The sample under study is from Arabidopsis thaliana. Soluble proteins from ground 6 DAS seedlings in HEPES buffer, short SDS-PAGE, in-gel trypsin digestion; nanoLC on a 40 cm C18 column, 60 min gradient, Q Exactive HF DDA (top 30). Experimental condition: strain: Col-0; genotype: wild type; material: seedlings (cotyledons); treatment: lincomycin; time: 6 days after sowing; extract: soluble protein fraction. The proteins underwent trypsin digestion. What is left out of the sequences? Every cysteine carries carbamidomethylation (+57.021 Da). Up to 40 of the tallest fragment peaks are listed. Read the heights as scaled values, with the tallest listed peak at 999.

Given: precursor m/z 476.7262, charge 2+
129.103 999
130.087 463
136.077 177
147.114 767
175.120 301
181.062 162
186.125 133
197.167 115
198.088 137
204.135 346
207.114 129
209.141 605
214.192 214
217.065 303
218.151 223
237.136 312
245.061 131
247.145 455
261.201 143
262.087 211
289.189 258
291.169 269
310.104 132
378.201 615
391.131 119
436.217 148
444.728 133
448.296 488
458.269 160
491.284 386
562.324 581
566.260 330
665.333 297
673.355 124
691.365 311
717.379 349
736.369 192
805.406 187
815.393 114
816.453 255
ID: M[+15.9949]NEALSSGK (confident)
Mods: oxidation on M1
Intensity explained: 50%
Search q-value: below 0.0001
Neutral mass: 951.438 Da
Peak annotations:
129.103  y1-H2O
147.114  y1
378.201  y4
562.324  y6
130.087  y1-NH3
491.284  y5
204.135  y2
691.365  y7
291.169  y3
262.087  b2
805.406  y8
198.088  b2-CH4SO
444.728  p-CH4SO++
186.125  y2-H2O
245.061  b2-NH3
673.355  y7-H2O
391.131  b3